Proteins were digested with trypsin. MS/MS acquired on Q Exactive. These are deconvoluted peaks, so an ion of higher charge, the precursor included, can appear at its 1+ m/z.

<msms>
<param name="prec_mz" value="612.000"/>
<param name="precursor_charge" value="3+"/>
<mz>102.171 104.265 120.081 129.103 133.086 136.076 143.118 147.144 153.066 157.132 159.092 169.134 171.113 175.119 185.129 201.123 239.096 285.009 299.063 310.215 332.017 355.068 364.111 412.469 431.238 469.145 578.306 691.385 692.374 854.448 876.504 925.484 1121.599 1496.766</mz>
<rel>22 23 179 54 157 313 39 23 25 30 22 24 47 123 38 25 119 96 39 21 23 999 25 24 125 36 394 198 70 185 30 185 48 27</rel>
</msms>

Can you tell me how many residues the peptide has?
It has 16 residues.

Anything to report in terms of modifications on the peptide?
No reportable modification.

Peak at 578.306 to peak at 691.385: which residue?
With a residue mass of 113.084, leucine or isoleucine (L/I) matches the gap of 113.079.

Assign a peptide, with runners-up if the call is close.
1. VAIIDNSPVAYLFQQR (99%)

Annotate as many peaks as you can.
120.081 -> Imm-F | 136.076 -> Imm-Y | 143.118 -> a2 | 157.132 -> int(AI-28) | 171.113 -> b2 | 175.119 -> y1 | 185.129 -> int(AI) | 431.238 -> y3 | 578.306 -> y4 | 691.385 -> y5 | 854.448 -> y6 | 925.484 -> y7 | 1121.599 -> y9

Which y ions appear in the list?
y1, y3, y4, y5, y6, y7 and y9.